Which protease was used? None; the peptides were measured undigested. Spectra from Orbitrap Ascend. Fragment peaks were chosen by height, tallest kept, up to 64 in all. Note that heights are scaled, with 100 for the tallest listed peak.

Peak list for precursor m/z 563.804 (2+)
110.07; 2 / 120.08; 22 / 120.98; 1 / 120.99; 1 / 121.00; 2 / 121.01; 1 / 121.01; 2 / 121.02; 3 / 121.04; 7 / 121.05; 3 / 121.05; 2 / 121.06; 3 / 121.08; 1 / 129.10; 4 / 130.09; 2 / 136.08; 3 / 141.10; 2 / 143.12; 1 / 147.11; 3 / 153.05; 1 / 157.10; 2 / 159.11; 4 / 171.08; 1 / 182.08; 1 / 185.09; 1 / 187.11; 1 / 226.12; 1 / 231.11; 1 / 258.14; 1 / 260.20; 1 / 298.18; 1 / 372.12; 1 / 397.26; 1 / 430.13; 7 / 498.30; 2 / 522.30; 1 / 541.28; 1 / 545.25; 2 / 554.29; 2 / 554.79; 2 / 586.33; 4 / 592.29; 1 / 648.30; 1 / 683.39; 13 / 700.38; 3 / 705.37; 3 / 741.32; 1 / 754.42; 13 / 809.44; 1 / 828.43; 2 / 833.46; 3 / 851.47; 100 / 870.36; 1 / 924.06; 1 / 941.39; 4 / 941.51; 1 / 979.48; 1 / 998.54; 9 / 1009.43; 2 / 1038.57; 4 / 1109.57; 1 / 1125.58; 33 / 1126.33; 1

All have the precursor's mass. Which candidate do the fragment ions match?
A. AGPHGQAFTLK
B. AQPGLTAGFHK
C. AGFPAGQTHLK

AGFPAGQTHLK, choice C.

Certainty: 0.99
Annotated peaks:
110.07 → imm. H
120.08 → imm. F
129.10 → y1-H2O
130.09 → y1-NH3
147.11 → y1
226.12 → internal-PAG
260.20 → y2
397.26 → y3
498.30 → y4
592.29 → internal-PAGQTH
683.39 → y6
754.42 → y7
833.46 → y8-H2O
851.47 → y8
998.54 → y9